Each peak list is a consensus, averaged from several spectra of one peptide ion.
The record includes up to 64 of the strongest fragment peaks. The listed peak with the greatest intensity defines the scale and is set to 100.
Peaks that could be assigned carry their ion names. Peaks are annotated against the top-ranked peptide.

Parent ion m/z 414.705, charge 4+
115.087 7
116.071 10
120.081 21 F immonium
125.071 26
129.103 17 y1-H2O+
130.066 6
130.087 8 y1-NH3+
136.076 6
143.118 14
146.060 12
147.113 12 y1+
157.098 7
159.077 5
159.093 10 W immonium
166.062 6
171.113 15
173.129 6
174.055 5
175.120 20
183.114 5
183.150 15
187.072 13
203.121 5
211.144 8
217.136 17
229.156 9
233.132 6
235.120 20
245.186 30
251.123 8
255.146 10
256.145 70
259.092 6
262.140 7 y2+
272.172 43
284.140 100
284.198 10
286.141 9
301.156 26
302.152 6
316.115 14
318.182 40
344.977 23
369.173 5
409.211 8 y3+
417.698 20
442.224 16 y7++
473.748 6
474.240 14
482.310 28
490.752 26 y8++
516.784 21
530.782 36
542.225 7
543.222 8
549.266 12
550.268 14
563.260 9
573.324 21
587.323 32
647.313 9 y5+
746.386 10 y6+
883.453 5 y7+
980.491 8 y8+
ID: NWVMI[Dioxidation]PHVTHFDK - fairly high
PTMs: dioxidation on I5 | Theoretical neutral mass: 1654.7926 Da | Residues the ladder does not order: N1-I5, T9-H10

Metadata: The specimen is from Escherichia coli. The technique used to fragment the peptides was HCD.